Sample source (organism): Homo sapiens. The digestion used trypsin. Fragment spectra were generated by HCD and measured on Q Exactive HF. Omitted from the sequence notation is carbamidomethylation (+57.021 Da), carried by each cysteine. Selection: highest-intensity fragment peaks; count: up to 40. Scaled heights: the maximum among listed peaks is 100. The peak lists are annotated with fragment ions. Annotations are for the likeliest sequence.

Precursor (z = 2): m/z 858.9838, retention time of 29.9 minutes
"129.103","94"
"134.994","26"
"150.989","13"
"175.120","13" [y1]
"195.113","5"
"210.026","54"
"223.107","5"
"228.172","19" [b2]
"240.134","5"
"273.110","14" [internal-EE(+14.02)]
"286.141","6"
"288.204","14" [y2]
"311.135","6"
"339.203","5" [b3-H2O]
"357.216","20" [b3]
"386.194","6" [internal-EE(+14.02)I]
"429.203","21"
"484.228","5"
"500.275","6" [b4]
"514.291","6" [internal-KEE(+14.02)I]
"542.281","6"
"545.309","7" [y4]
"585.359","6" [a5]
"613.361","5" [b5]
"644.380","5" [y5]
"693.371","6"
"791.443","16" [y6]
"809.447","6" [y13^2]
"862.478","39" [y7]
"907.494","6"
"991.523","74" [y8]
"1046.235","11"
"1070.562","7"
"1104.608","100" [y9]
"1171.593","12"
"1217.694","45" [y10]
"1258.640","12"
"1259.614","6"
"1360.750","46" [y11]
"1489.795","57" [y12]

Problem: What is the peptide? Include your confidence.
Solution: VKEE(+14.02)IIEAFVQELR
Chance of being right: 90%
Other candidates: none close

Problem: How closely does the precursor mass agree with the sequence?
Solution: The error is +4.2 ppm, given a calculated m/z of 858.9802.